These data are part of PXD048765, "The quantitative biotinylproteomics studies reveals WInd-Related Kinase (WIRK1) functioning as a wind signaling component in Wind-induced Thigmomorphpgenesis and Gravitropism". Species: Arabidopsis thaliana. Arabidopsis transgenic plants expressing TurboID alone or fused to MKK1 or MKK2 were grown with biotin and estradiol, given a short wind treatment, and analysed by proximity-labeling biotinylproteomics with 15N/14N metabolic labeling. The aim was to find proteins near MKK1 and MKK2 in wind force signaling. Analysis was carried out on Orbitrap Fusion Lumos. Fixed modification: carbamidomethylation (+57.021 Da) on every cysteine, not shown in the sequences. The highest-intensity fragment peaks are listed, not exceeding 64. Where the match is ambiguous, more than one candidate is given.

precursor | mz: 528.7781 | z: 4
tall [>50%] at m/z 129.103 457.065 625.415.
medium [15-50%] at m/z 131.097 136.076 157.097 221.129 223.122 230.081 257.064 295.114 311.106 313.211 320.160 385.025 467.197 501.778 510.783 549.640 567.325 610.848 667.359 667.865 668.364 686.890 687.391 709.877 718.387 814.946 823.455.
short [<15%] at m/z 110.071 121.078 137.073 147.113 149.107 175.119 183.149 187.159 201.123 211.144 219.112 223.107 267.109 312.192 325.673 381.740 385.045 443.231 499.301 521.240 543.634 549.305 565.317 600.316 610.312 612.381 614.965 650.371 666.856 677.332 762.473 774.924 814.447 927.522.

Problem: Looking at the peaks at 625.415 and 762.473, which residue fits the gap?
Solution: A gap of 137.058 fits histidine (H), residue mass 137.059.

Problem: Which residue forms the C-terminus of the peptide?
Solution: R = arginine.

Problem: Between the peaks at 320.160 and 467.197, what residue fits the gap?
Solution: The spacing comes out at 147.037. That corresponds to methionine (M) with oxidation, residue mass 147.035.

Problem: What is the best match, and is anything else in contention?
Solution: GVYM[+15.9949]PLTNSLEEHPPKKR (99%)

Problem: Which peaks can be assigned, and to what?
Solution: 110.071 (imm. H), 129.103 (a2), 136.076 (imm. Y), 157.097 (b2), 175.119 (y1), 183.149 (int. PL-CO), 201.123 (int. SL), 211.144 (int. PL), 267.109 (int. EH), 311.106 (int. YM[+15.9949]), 312.192 (int. PLT), 313.211 (y5^2), 320.160 (b3), 381.740 (y6^2), 467.197 (b4), 501.778 (y8-H2O^2), 510.783 (y8^2), 521.240 (int. YM[+15.9949]PL), 549.305 (y14^3), 567.325 (y9^2), 625.415 (y5), 667.865 (y11^2), 668.364 (y11^2 iso1), 677.332 (b6), 709.877 (y12-NH3^2), 718.387 (y12^2), 762.473 (y6), 774.924 (y13^2), 814.447 (y14-H2O^2), 814.946 (y14-NH3^2), 823.455 (y14^2)

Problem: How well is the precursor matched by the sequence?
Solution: From the calculated m/z, 528.7781, an error of 0.0 ppm follows.

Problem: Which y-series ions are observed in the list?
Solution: y1, y5, y6, y8, y9, y11, y12, y13 and y14.